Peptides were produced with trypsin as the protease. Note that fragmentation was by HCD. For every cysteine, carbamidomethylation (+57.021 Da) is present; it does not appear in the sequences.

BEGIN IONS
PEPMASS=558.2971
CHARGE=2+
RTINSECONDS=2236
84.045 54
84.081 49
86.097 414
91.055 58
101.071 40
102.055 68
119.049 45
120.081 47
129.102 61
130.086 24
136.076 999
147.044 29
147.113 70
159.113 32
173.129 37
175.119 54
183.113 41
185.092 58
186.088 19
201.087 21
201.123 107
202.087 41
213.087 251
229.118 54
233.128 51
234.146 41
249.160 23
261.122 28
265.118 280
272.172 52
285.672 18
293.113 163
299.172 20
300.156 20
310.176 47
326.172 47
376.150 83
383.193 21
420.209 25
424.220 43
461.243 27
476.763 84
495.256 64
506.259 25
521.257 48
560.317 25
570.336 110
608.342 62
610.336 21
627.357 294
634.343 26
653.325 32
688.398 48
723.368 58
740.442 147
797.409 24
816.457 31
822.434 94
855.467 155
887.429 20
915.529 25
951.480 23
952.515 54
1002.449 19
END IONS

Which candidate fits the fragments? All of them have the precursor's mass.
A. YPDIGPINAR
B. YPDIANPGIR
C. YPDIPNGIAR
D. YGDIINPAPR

A, which is YPDIGPINAR. Count of matched b and y ions: 10 for A, 8 for B, 8 for C and 4 for D.

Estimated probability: 0.99
Interpreted peaks: immonium L/I (86.097), immonium Y (136.076), y1 (175.119), internal-PD-CO (185.092), internal-NA (186.088), internal-DI-CO (201.123), internal-PD (213.087), internal-DI (229.118), a2 (233.128), b2 (261.122), y5++ (285.672), internal-INA (299.172), internal-PDI (326.172), b3 (376.150), internal-PDIG (383.193), y9++ (476.763), y5 (570.336), y6-NH3 (610.336), y6 (627.357), y7 (740.442), y8 (855.467), y9 (952.515)
Likely also present: YEVDIANYK (2+, m/z 557.78): y1 (147.113), b2 (293.113), y2 (310.176), y3 (424.220), y4 (495.256), y5 (608.342), y6 (723.368), y7 (822.434), y8 (951.480)